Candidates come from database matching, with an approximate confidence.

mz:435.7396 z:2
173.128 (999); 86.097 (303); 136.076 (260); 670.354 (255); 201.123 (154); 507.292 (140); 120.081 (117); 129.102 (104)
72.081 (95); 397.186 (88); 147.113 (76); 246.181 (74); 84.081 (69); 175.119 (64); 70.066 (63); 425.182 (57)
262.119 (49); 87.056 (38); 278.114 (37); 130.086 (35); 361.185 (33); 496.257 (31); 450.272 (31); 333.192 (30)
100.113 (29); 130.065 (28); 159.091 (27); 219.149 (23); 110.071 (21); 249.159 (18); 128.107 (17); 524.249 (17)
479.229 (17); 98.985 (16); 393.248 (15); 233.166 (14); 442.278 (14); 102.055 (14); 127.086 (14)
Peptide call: SIYGGFVK
Confidence in the match: about even
Not ruled out: SLYGGFVK (about even)
Explained peaks (top candidate):
173.128 (999) "a2"; 86.097 (303) "imm. L/I"; 136.076 (260) "imm. Y"; 670.354 (255) "y6"; 201.123 (154) "b2"; 507.292 (140) "y5"; 120.081 (117) "imm. F"; 129.102 (104) "y1-H2O"
72.081 (95) "imm. V"; 397.186 (88) "unassigned"; 147.113 (76) "y1"; 246.181 (74) "y2"; 84.081 (69) "imm. K-NH3"; 175.119 (64) "unassigned"; 70.066 (63) "unassigned"; 425.182 (57) "YGGF internal"
262.119 (49) "GGF internal"; 87.056 (38) "unassigned"; 278.114 (37) "YGG internal"; 130.086 (35) "y1-NH3"; 361.185 (33) "GGFV internal"; 496.257 (31) "unassigned"; 450.272 (31) "y4"; 333.192 (30) "unassigned"
100.113 (29) "unassigned"; 130.065 (28) "unassigned"; 159.091 (27) "unassigned"; 219.149 (23) "unassigned"; 110.071 (21) "unassigned"; 249.159 (18) "unassigned"; 128.107 (17) "unassigned"; 524.249 (17) "unassigned"
479.229 (17) "unassigned"; 98.985 (16) "unassigned"; 393.248 (15) "y3"; 233.166 (14) "unassigned"; 442.278 (14) "unassigned"; 102.055 (14) "unassigned"; 127.086 (14) "unassigned"

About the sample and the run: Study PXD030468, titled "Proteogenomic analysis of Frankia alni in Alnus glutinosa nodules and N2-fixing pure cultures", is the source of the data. Digestion of the proteins employed trypsin. The mass spectrometer used for acquisition was Q Exactive HF.